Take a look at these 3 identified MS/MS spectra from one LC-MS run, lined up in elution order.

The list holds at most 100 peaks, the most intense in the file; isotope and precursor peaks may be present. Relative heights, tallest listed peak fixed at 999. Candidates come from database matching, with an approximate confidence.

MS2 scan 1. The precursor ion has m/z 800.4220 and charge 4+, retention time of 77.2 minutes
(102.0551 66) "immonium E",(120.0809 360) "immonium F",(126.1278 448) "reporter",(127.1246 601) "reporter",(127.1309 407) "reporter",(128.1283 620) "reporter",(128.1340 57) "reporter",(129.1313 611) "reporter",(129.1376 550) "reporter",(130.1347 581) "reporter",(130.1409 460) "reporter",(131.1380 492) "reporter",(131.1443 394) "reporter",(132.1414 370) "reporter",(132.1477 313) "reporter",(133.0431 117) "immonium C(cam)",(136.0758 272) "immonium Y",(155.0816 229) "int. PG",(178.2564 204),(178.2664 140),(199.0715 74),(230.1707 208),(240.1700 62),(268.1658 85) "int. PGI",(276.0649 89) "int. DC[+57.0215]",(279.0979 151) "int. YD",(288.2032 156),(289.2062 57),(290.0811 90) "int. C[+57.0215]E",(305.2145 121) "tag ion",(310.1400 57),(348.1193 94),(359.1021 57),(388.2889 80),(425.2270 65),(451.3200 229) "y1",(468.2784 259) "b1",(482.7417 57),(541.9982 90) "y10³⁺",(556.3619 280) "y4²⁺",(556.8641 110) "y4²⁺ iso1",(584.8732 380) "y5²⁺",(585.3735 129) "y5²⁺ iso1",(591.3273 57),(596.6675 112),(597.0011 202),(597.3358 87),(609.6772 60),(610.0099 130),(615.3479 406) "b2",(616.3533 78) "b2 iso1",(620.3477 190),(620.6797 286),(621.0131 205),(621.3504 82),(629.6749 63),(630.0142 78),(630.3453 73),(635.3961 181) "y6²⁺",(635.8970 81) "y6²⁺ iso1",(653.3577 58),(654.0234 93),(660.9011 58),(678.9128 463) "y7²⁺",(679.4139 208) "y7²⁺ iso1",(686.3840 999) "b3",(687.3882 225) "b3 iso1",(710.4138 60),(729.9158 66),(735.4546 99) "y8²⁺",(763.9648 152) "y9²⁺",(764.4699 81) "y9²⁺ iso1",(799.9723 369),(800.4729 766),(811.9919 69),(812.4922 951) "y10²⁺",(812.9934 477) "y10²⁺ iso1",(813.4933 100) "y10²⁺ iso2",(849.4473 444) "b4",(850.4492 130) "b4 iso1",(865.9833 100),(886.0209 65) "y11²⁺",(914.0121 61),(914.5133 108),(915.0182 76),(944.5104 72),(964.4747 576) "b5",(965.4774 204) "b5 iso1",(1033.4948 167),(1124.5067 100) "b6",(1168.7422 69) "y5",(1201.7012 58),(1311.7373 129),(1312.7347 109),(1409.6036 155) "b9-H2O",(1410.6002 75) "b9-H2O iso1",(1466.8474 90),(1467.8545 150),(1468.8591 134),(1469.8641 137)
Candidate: [+304.2071]-YFAYDC[+57.0215]ESSFPGISTGPMK[+304.2071]K[+304.2071] with an M+1 precursor [99%]

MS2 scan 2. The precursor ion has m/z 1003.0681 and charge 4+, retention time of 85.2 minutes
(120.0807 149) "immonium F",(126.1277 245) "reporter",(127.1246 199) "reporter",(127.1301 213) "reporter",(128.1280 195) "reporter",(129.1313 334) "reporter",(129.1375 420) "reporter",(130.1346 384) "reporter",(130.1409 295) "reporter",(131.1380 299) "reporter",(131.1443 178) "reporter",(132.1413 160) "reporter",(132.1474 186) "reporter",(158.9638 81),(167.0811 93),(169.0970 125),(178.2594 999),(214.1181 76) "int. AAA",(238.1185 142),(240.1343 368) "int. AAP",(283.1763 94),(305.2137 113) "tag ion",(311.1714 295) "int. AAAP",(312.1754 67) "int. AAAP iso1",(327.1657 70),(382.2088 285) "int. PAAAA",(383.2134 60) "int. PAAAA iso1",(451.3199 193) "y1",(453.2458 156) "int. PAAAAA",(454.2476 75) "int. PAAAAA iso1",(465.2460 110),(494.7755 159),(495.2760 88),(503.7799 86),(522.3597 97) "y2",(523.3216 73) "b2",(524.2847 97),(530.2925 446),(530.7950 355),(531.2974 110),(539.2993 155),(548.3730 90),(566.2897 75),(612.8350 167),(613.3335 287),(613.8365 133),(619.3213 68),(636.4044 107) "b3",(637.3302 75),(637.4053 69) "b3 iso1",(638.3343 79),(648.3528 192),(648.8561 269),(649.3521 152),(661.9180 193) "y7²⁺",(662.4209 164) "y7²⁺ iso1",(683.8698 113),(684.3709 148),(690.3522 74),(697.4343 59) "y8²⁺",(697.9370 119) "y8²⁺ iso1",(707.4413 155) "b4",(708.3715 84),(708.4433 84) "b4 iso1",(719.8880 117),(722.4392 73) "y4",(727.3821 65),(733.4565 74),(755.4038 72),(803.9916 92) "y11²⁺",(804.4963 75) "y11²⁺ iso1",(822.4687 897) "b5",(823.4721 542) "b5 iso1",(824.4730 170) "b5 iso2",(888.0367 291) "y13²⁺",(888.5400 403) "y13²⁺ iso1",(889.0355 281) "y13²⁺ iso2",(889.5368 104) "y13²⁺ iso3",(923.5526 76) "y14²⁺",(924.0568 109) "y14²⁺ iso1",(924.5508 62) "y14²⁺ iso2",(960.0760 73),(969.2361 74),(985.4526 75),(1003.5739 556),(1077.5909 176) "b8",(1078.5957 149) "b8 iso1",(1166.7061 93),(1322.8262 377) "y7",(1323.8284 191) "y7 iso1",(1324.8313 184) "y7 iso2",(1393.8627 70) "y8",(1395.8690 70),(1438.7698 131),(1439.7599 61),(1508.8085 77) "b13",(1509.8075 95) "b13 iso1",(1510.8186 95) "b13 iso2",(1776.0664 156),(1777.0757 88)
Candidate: [+304.2071]-AFLADPSAFAAAAPAAAATTAAPAAAAAPAK[+304.2071]AEAK[+304.2071] with an M+1 precursor [90%]

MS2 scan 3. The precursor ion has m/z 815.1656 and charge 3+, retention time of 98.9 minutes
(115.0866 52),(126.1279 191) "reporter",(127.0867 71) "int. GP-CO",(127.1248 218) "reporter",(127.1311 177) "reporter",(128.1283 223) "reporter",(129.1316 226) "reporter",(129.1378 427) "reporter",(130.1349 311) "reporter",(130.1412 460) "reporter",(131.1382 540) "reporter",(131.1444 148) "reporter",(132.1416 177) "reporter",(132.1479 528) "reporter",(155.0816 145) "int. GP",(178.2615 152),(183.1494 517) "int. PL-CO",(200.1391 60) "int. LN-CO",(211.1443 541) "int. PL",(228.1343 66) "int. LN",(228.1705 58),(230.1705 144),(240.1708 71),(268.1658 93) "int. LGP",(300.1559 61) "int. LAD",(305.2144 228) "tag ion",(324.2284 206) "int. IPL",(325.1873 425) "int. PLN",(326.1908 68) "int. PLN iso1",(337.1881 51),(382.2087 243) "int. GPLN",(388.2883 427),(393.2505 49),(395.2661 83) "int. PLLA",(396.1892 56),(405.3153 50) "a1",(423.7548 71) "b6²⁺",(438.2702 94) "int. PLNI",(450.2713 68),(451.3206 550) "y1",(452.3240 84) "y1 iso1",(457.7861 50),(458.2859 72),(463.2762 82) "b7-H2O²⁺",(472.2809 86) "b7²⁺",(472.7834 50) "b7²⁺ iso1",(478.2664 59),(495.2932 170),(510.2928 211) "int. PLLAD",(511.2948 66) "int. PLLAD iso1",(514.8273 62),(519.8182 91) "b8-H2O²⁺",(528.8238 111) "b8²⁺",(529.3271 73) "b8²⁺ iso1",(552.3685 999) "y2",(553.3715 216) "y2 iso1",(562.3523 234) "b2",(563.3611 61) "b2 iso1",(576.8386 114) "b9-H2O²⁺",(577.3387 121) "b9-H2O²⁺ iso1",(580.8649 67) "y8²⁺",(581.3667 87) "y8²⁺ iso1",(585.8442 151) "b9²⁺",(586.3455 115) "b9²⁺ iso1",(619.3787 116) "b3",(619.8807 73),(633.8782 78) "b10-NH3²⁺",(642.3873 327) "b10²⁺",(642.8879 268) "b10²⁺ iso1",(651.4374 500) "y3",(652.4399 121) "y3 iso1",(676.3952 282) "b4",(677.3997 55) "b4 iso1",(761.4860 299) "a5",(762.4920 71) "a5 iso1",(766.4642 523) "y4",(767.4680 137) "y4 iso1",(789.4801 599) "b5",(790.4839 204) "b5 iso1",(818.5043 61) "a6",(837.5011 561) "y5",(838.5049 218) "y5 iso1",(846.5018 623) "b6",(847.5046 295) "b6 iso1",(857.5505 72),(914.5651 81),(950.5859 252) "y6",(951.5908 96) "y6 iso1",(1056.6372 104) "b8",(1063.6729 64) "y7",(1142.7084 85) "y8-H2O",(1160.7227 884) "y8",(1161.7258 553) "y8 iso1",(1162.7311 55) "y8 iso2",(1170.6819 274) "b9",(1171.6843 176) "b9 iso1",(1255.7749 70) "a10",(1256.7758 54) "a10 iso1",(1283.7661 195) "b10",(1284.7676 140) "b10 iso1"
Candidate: K[+304.2071]EGGLGPLNIPLLADVTK[+304.2071] [98%]

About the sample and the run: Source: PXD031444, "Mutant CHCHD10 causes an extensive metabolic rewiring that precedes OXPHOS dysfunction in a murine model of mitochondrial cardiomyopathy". Sample organism: Mus musculus. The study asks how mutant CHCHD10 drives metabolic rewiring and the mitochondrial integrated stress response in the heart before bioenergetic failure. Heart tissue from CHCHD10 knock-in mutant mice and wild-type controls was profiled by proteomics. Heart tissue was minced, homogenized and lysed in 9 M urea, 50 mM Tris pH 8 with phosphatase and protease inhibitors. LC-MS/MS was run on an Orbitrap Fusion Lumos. Experimental condition: material: heart. The protease here was trypsin. Spectra were recorded on Orbitrap Fusion Lumos using HCD fragmentation.